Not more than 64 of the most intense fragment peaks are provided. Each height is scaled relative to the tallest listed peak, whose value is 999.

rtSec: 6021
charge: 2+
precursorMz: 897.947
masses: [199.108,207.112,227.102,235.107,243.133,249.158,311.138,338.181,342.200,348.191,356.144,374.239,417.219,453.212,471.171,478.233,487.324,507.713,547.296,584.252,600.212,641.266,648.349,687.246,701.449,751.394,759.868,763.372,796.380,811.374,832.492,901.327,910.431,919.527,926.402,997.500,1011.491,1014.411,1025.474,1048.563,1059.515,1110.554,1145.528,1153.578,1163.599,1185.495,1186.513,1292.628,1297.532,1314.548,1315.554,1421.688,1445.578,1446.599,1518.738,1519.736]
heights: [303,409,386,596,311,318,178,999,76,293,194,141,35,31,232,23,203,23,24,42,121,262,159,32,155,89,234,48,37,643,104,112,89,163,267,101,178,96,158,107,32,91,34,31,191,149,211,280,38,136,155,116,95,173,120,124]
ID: LYPEEDESMTILNIK
Confidence in the match: very high, 99%
Lower-ranked matches: none found
Chemical formula: C79H127N17O28S
Intensity explained: 28%
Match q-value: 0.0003
Observed mass: 1793.879 Da
Fragment assignments:
mz,ion
374.239,y3
487.324,y4
701.449,y6
832.492,y7
919.527,y8
1048.563,y9
1163.599,y10
1292.628,y11
1421.688,y12
1518.738,y13
759.868,y13^2
249.158,a2
356.144,int. PEE
471.171,int. PEED
600.212,int. PEEDE
687.246,int. PEEDES
1519.736,y13 13C

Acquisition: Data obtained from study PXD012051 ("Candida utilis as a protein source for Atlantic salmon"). The sample is from Salmo salar. Atlantic salmon were fed a fishmeal control diet or diets with soybean meal and/or Candida utilis yeast to study distal intestine responses and plasma proteome changes. Plasma from four fish per diet (fishmeal, soybean meal, soybean meal plus 200 g/kg C. utilis, fishmeal plus 200 g/kg C. utilis) was sampled after 30 days of feeding and analysed by label-free proteomics. Experimental condition: material: blood plasma. Proteolytic enzyme: trypsin. What were the spectra measured on? Q Exactive.